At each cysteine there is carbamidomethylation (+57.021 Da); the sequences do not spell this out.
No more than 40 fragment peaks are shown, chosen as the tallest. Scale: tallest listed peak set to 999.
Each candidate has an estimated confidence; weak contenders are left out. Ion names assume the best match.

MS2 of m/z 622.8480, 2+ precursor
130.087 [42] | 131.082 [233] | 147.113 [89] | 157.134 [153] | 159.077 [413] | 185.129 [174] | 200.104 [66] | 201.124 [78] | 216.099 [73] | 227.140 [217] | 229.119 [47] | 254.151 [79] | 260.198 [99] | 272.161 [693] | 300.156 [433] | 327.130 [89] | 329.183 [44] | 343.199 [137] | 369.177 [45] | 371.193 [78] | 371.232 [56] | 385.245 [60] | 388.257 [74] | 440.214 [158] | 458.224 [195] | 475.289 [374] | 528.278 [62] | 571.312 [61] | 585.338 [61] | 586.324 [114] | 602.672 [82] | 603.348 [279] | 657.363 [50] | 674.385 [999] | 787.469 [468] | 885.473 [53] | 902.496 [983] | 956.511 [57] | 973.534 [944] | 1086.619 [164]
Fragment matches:
y1 +K	147.113
y2 +L	260.198
y3 +Q	388.257
y4 +S	475.289
y5 +Q	603.348
y6 +A	674.385
y7 +I	787.469
y8 +D	902.496
y9 +A	973.534
y10 +L	1086.619
b2 +SA	159.077
b3 +L	272.161
b4 +A	343.199
b5 +D	458.224
b6 +I	571.312
y1-17	130.087
y3-17	371.232
y5-18	585.338
y5-17	586.324
y6-17	657.363
y6-17^2+	329.183
y8-17	885.473
y9-17	956.511
b3-18	254.151
b5-18	440.214
a2	131.082
AL-28 internal	157.134
AL internal	185.129
AQ internal	200.104
DI-28 internal	201.124
QS internal	216.099
DI internal	229.119
LAD internal	300.156
ALAD internal	371.193
Potential peptides:
* SALADIAQSQLK | confident, 99%
Matched intensity: 94%
Bond coverage: 10 of 11
Neutral mass: 1243.681 Da

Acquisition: In terms of species, the sample is from Homo sapiens. Peptides were fragmented with HCD.